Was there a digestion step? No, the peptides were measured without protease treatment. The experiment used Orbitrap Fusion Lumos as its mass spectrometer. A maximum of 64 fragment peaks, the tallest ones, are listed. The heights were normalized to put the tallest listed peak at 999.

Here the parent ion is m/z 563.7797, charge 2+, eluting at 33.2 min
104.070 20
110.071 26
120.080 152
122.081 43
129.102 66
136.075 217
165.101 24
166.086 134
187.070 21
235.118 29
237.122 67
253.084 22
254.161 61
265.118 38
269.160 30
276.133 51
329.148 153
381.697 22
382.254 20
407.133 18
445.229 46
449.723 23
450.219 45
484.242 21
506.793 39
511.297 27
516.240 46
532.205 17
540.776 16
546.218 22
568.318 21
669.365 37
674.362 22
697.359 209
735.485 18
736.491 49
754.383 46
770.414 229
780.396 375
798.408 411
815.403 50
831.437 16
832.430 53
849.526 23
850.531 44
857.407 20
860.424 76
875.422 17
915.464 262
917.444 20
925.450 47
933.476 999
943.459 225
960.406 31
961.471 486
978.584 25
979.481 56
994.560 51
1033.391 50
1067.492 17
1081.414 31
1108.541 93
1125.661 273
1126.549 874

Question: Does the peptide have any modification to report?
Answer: None to report.

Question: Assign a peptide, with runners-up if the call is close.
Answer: {"RPKEGETYF": "99%"}

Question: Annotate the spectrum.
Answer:
120.080: imm F
136.075: imm Y
166.086: y1
254.161: b2
329.148: y2
382.254: b3
511.297: b4
568.318: b5
669.365: a6
697.359: b6
770.414: a7
780.396: b7-18
798.408: b7
933.476: a8
943.459: b8-18
961.471: b8
1126.549: precursor

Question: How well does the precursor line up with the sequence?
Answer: theoretical_mz=563.7800; error=-0.6 ppm.

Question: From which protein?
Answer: UDP-glucose:glycoprotein glucosyltransferase 1 (UGGT1, Q9NYU2, Homo sapiens), residues 979 to 987.

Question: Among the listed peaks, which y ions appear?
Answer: y1 and y2.

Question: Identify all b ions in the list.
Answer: b2, b3, b4, b5, b6, b7 and b8.